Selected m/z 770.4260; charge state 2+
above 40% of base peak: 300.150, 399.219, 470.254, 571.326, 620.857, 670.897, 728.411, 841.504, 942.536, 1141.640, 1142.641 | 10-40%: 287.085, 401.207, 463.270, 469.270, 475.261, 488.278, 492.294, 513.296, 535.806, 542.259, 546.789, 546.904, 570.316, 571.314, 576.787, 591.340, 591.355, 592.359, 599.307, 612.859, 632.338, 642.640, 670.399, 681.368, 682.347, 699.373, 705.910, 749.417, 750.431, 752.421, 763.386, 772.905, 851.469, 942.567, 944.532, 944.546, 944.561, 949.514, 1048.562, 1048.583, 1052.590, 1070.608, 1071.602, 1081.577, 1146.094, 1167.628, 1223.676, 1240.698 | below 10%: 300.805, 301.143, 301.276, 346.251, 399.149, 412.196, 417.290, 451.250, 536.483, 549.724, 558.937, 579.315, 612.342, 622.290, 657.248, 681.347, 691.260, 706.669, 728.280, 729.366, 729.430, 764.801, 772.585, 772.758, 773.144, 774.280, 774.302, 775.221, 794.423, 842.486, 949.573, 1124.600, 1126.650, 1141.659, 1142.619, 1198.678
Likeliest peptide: (+42.01)-SAVVAQTLHVFGLR (near certain)
PTMs: acetylation on the N-terminus; Monoisotopic mass: 1538.8569 Da; Intensity explained: 52%; Bond coverage: 10 of 13; Observed mass: 1538.837 Da; Stretches of unproven order: F11-R14
What each peak is: 300.150: b3, 399.219: b4, 463.270: y8-NH3++, 470.254: b5, 475.261: b9++, 492.294: y4, 535.806: y9++, 571.326: y10++, 591.355: y5, 612.342: y11-NH3++, 620.857: y11++, 670.399: y12++, 681.347: b7-H2O, 682.347: b7-NH3, 699.373: b7, 705.910: y13++, 728.411: y6, 841.504: y7, 942.567: y8, 949.514: b9, 1048.583: b10, 1052.590: y9-H2O, 1070.608: y9, 1124.600: y10-NH3, 1141.640: y10, 1142.641: y10 isotope, 1223.676: y11-NH3, 1240.698: y11

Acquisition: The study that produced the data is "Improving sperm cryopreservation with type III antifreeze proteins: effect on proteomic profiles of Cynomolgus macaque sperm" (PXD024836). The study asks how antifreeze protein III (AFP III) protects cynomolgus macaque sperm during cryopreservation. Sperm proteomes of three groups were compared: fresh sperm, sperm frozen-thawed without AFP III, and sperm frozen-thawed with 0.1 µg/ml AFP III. Recorded for this sample: organism: Macaca fascicularis; material: sperm. Peptides were generated by digestion with trypsin. Instrument for these spectra: timsTOF Pro.